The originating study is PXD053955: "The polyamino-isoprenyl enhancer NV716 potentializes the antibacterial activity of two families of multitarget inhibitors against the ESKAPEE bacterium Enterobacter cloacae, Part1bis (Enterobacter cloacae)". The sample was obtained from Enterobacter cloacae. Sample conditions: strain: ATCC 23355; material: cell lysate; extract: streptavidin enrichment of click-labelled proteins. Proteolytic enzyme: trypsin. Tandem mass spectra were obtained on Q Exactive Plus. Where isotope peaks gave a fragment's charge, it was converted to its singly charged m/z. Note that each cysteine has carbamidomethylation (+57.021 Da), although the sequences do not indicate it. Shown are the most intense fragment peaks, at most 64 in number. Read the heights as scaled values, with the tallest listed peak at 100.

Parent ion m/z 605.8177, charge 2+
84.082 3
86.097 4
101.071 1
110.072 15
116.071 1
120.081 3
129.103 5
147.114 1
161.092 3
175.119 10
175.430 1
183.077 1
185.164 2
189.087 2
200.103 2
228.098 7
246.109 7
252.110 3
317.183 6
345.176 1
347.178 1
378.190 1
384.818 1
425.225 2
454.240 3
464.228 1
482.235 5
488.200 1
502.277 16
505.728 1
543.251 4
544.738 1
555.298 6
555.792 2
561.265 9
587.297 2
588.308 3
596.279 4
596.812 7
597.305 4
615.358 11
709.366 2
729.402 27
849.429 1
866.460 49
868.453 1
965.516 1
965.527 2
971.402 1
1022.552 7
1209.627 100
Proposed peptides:
  TSGVHNIGQAAR, probability 0.99
Modified residues: none
Monoisotopic mass: 1209.6214 Da
Precursor mass error: -0.5 ppm
Intensity explained: 58%
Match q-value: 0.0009
Neutral mass: 1209.621 Da
Peptide ends: one end was not made by the enzyme
Marked peaks: 86.097 [Imm-L/I] | 101.071 [Imm-Q] | 110.072 [Imm-H] | 161.092 [a2] | 175.119 [y1] | 189.087 [b2] | 200.103 [internal-QA] | 228.098 [b3-H2O] | 246.109 [b3] | 252.110 [internal-HN] | 317.183 [a4] | 345.176 [b4] | 425.225 [y8-NH3^2] | 454.240 [a5] | 464.228 [b5-H2O] | 482.235 [b5] | 502.277 [y5] | 555.298 [y11^2] | 596.279 [b6] | 596.812 [precursor-H2O^2] | 597.305 [precursor-NH3^2] | 615.358 [y6] | 709.366 [b7] | 729.402 [y7] | 849.429 [y8-NH3] | 866.460 [y8] | 965.527 [y9] | 1022.552 [y10]